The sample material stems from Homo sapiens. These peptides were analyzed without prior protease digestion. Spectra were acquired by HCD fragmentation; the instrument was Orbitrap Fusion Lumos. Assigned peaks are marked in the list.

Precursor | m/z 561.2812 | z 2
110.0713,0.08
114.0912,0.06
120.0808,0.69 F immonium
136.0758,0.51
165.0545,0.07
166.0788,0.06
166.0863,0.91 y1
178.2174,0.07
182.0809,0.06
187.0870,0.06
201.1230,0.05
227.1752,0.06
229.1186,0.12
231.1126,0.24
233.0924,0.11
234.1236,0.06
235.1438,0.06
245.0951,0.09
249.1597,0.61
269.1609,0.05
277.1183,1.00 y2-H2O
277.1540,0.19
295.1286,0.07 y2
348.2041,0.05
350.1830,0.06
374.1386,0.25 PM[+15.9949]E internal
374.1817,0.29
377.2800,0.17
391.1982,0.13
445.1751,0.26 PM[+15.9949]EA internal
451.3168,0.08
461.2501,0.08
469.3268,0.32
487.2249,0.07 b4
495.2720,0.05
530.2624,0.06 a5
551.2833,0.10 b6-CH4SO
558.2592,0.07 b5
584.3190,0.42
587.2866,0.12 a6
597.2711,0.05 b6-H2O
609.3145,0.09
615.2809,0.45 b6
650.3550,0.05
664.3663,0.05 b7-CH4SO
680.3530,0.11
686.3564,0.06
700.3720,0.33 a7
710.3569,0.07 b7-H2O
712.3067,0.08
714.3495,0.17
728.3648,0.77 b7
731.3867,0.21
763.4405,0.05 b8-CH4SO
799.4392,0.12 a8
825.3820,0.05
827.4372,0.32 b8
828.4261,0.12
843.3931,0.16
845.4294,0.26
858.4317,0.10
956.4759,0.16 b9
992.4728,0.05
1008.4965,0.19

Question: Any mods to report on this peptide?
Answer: The answer is yes: oxidation on M3.

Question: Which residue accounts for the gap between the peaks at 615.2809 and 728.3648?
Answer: The spacing of 113.0839 matches leucine or isoleucine (L/I), whose residue mass is 113.0841.

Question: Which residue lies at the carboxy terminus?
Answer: It is phenylalanine (F).

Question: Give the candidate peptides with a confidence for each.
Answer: LPM[+15.9949]EAGLVEF
Reliability: confident, 99%
Lower-ranked matches: none close

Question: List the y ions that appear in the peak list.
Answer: y1 and y2.